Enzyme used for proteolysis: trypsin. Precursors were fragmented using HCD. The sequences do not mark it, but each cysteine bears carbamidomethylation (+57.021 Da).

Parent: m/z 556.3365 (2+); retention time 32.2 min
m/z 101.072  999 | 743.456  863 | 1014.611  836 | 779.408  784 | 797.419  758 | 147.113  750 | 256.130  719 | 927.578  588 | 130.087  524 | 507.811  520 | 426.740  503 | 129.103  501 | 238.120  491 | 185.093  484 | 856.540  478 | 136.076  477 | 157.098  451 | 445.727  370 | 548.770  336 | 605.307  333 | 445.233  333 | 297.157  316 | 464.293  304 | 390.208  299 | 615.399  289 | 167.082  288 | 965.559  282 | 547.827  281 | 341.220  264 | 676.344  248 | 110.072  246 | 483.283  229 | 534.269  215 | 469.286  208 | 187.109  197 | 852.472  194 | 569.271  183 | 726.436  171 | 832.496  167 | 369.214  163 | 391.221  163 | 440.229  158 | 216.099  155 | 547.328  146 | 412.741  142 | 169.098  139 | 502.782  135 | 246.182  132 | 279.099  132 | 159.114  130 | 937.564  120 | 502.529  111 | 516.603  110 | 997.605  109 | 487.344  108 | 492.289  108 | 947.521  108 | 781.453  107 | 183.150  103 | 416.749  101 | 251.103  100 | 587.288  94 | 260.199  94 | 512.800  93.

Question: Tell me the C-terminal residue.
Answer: K (lysine).

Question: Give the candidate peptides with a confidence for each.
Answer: PSAIQQRAIK, probability 99%

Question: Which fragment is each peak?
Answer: 147.11 y1; 260.20 y2; 615.40 y5; 743.46 y6; 856.54 y7; 927.58 y8; 464.29 y8++; 1014.61 y9; 507.81 y9++; 185.09 b2; 256.13 b3; 369.21 b4; 391.22 b7++; 852.47 b8; 426.74 b8++; 965.56 b9; 483.28 b9++; 129.10 y1-H2O; 130.09 y1-NH3; 726.44 y6-NH3; 167.08 b2-H2O; 238.12 b3-H2O; 157.10 a2; 341.22 a4; 937.56 a9; 547.33 precursor-H2O++; 547.83 precursor-NH3++; 101.07 Q immonium